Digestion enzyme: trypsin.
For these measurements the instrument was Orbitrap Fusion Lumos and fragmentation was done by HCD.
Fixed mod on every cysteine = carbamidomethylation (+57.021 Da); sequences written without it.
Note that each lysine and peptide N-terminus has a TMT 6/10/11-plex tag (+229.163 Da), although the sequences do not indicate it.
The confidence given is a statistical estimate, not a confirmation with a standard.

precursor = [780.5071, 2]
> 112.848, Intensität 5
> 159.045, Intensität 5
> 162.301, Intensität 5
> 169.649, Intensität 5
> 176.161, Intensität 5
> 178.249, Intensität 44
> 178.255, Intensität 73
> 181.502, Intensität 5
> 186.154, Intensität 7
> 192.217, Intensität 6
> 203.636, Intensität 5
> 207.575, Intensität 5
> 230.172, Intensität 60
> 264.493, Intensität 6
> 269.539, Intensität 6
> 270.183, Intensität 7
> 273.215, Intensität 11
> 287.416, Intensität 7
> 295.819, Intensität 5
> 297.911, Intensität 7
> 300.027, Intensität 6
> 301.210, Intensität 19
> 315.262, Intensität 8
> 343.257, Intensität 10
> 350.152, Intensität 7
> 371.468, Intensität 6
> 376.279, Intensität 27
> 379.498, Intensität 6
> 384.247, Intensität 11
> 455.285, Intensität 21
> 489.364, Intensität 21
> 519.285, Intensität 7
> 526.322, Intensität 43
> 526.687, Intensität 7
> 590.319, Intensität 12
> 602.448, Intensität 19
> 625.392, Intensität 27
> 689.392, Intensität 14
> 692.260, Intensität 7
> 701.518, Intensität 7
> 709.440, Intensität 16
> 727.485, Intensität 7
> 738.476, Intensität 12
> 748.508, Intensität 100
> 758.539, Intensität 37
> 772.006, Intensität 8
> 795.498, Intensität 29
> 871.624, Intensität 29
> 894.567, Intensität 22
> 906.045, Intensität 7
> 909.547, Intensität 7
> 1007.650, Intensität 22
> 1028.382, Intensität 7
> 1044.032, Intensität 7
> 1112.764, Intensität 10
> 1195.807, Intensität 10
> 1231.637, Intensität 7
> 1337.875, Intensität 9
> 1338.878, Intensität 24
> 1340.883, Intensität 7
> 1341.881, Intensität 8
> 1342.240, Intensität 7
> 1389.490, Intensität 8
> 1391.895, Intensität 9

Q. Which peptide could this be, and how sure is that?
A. AM(ox)AAVLGVILK
Estimated confidence: 99%

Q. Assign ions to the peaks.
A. 230.172 cleaved tag, 270.183 VLG internal, 273.215 a1, 301.210 b1, 376.279 y1, 384.247 b2-CH4SO, 455.285 b3-CH4SO, 489.364 y2, 519.285 b3, 526.322 b4-CH4SO, 590.319 b4, 602.448 y3, 625.392 b5-CH4SO, 689.392 b5, 701.518 y4, 738.476 b6-CH4SO, 748.508 p-CH4SO++, 758.539 y5, 795.498 b7-CH4SO, 871.624 y6, 894.567 b8-CH4SO, 1007.650 b9-CH4SO, 1112.764 y9, 1195.807 y10-CH4SO

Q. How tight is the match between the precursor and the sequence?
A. The expected m/z is 780.5016, making the error +7.1 ppm.

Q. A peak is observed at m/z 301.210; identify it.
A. m/z 301.210 is labelled b1, which refers to the first residue (A), charge 1+.

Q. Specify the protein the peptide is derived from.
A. 4Fe-4S ferredoxin iron-sulfur binding domain protein (Dhaf_2122, B8FS20), residues 387 to 397.